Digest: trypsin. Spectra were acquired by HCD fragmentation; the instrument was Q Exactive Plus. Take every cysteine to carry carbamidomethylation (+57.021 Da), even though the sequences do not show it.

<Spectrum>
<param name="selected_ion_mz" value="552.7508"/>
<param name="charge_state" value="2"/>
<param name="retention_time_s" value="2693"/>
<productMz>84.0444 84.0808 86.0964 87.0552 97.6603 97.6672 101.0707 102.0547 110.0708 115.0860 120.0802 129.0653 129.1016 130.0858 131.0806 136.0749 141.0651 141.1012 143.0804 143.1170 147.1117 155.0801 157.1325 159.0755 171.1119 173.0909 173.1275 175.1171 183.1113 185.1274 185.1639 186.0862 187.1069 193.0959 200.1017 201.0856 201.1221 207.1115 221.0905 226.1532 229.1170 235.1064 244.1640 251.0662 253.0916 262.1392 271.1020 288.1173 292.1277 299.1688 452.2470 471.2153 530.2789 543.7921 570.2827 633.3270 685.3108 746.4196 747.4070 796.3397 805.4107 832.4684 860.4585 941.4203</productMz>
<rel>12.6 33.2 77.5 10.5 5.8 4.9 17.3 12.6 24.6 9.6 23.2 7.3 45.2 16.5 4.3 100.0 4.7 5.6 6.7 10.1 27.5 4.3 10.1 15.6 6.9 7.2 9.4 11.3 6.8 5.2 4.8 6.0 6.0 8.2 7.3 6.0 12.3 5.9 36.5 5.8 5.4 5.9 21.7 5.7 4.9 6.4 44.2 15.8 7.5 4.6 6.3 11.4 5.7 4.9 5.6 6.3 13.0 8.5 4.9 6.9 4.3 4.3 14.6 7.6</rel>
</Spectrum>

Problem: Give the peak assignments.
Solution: y(2)+ +HD (271.1020), y(4)+ +SI (471.2153), y(5)+ +V (570.2827), y(6)+ +D (685.3108), y(9)+ +GAQ (941.4203), b(2)+ +YG (221.0905), b(3)+ +A (292.1277), y(2)-H2O+ (253.0916), y(7)-NH3+ (796.3397), a(2)+ (193.0959), internal-GA (129.0653), internal-SI-CO (173.1275), internal-SI-H2O (183.1113), internal-VS (187.1069), internal-AQ (200.1017), internal-SI (201.1221), imm(Q-NH3) (84.0444), imm(L/I) (86.0964), imm(Q) (101.0707), imm(H) (110.0708), imm(Y) (136.0749)

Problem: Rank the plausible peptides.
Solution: YGAQDVSIHD 99%

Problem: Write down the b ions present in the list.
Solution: b2 and b3.

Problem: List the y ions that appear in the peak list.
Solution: y2, y4, y5, y6 and y9.

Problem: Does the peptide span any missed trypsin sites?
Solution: No missed sites.